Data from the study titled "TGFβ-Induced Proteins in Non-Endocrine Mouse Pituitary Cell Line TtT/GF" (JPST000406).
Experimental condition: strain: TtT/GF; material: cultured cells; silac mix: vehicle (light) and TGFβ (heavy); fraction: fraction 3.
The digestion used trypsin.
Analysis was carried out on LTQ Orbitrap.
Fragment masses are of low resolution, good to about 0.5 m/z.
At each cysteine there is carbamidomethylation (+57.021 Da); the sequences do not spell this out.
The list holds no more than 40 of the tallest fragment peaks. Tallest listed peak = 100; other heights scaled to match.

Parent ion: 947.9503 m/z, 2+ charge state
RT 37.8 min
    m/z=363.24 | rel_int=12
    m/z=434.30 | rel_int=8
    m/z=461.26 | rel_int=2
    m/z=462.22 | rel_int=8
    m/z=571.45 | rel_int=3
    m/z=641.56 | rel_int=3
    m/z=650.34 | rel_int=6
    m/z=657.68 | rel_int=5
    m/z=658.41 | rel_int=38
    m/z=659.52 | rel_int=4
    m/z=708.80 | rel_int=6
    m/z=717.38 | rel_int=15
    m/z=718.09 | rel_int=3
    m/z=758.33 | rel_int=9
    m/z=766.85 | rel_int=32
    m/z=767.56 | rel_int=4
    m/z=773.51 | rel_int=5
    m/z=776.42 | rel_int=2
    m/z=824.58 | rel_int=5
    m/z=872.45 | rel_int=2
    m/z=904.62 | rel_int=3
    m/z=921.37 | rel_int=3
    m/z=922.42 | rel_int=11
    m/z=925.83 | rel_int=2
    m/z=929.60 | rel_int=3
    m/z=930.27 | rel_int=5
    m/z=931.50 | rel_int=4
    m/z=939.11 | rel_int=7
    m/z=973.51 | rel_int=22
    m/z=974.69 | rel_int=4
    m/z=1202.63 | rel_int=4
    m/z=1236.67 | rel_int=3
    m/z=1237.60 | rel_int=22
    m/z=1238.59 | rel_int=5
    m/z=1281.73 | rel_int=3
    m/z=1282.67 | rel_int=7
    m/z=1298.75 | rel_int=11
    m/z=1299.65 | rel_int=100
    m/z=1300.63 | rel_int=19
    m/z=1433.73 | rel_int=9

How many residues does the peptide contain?
The peptide is 16 residues long.

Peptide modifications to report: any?
Yes. Reportable: a heavy SILAC label on K5 and a heavy SILAC label on R16.

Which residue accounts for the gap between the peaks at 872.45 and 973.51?
Between the peaks lies a gap of 101.06, matching threonine (T), for which the residue mass is 101.05.

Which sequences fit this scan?
SCDVK(+6)PNDTVDSLYNR(+6)
ID confidence: near certain
Close rivals: none

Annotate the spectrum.
y4 (571.45), y5 (658.41), y6 (773.51), y7 (872.45), y8 (973.51), y10 (1202.63), y11 (1299.65), y11²⁺ (650.34), y12 (1433.73), y12²⁺ (717.38), y13²⁺ (766.85), y14²⁺ (824.58), b3 (363.24), b4 (462.22), b8 (922.42), b11 (1237.60), y11-H2O (1281.73), y11-NH3 (1282.67), a4 (434.30), precursor-H2O²⁺ (939.11), y5 M+1 (659.52), y8 M+1 (974.69), b11 M+1 (1238.59), y11 M+1 (1300.63)

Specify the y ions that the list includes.
y4, y5, y6, y7, y8, y10, y11, y12, y13 and y14.

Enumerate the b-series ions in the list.
b3, b4, b8 and b11.

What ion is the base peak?
The peak at m/z 1299.65 is y11: the last 11 residues (PNDTVDSLYNR), charge 1+.

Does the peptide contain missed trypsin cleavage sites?
No site was missed.